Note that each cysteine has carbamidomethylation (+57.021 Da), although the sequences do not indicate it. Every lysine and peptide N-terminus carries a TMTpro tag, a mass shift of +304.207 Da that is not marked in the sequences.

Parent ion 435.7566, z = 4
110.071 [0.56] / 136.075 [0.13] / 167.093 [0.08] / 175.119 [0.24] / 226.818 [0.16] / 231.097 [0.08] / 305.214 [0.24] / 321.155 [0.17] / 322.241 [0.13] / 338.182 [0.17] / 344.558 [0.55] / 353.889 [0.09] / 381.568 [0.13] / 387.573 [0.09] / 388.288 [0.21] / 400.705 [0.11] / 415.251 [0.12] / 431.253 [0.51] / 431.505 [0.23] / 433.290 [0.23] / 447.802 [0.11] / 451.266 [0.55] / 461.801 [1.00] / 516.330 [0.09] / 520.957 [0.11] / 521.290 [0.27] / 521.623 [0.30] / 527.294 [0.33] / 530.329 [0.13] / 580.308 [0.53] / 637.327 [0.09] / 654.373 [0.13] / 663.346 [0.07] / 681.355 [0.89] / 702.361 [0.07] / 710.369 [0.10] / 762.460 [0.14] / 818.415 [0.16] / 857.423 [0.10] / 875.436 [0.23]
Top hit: QKGHTELYR, probability 0.99
Molecular formula: C65[13C]14H128N18[15N]4O21
Theoretical neutral mass: 1738.9975 Da
Precursor error: -0.1 ppm
Explained intensity: 69%
Bond coverage: 8 of 8
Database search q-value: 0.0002
Precursor neutral mass: 1738.997 Da
What each peak is: b3++ at 461.801 | y5 at 681.355 | Imm-H at 110.071 | y3 at 451.266 | y4 at 580.308 | prec-H2O++++ at 431.253 | intact tag at 305.214 | y1 at 175.119 | prec-H2O++++ iso1 at 431.505 | b2++ at 433.290 | y7 at 875.436 | y2-NH3 at 321.155 | y2 at 338.182 | y6 at 818.415 | Imm-Y at 136.075 | y8++ at 654.373 | b4++ at 530.329 | y6-H2O++ at 400.705 | y7-H2O at 857.423 | b4+++ at 353.889 | b5+++ at 387.573 | internal-TE at 231.097 | y5-H2O at 663.346

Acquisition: Protein cleavage by trypsin. MS/MS acquired on Orbitrap Fusion Lumos.